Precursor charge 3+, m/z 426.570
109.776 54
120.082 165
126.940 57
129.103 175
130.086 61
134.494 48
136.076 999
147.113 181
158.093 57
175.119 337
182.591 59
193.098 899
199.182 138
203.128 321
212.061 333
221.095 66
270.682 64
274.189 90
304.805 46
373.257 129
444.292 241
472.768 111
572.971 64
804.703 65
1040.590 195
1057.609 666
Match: GYLRSEQAVVR (99%)
Modified residues: none; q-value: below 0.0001; Precursor neutral mass: 1276.688 Da; Order not fixed by the main ion series: G1-Y2, R4-Q7
Fragment annotation:
175.119 y1
274.189 y2
373.257 y3
444.292 y4
472.768 y8^2
1057.609 y9
221.095 b2
158.093 y1-NH3
1040.590 y9-NH3
193.098 a2
136.076 immonium Y

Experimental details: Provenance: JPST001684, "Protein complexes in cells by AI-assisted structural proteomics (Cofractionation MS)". Material from Bacillus subtilis subsp. subtilis str. 168 was analysed. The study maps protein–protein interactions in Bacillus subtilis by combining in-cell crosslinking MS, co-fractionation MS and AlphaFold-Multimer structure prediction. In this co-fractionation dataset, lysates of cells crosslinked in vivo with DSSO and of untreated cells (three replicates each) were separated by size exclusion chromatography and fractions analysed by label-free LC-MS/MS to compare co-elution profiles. Proteolysis was carried out with trypsin. Source instrument: Q Exactive.